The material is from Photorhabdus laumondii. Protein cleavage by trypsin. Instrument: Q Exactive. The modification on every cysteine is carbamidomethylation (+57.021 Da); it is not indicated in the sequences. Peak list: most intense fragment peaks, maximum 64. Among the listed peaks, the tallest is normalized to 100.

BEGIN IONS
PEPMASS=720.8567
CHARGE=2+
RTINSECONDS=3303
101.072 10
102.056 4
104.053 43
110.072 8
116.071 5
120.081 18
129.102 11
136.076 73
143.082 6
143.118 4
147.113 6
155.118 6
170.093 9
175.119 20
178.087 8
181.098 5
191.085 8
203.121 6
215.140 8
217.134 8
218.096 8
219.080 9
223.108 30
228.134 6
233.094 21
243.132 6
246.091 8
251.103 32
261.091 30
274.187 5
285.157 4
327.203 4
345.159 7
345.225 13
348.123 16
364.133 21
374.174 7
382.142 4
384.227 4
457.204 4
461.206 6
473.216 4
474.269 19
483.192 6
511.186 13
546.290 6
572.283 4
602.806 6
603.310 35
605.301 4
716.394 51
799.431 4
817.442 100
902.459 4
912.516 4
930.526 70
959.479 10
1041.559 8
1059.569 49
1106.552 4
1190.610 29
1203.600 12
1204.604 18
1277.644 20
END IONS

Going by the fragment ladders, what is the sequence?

Since the precursor at m/z 720.8567 has charge 2+, its neutral mass is 1439.699 Da.

Take water plus a proton (19.018) as the start and read the y series from the C-terminus:
y1 175.119: +156.101 = R
y2 274.187: +99.068 = V
y3 345.225: +71.038 = A
y4 474.269: +129.044 = E
y5 603.310: +129.041 = E
y6 716.394: +113.084 = L/I
y7 817.442: +101.048 = T
y8 930.526: +113.084 = L/I
y9 1059.569: +129.043 = E
y10 1190.610: +131.041 = M
y11 1277.644: +87.034 = S
From the last y ion up to MH+: 163.06 = Y

b series, read from the N-terminus, beginning at a proton (1.007):
b2 251.103: +250.096 = maybe S + Y; order not shown
b3 382.142: +131.039 = M
b4 511.186: +129.044 = E

Answer: the peptide is YSMELTLEEAVR, with calculated mass 1439.697 Da. Note that the steps do not separate L from I.

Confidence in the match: very high, 99%
Peak labels: 175.119 y1 | 274.187 y2 | 345.225 y3 | 474.269 y4 | 603.310 y5 | 716.394 y6 | 817.442 y7 | 930.526 y8 | 1059.569 y9 | 1190.610 y10 | 1277.644 y11 | 251.103 b2 | 382.142 b3 | 511.186 b4 | 799.431 y7-H2O | 912.516 y8-H2O | 1041.559 y9-H2O | 233.094 b2-H2O | 364.133 b3-H2O | 223.108 a2 | 483.192 a4 | 191.085 SM-CO internal | 215.140 LT internal | 219.080 SM internal | 243.132 EL internal | 261.091 ME internal | 348.123 SME internal | 374.174 MEL internal | 461.206 SMEL internal | 102.056 Imm-E | 104.053 Imm-M | 136.076 Imm-Y
Apparently also in the isolation window: NMVGAVVGVQPFGGEGLSGTGPK, charge 3, m/z 720.04; its peaks: 147.113 y1 | 246.091 b2 | 345.159 b3 | 473.216 b5 | 546.290 y6 | 572.283 b6 | 902.459 y10 | 959.479 y11 | 1106.552 y12 | 1203.600 y13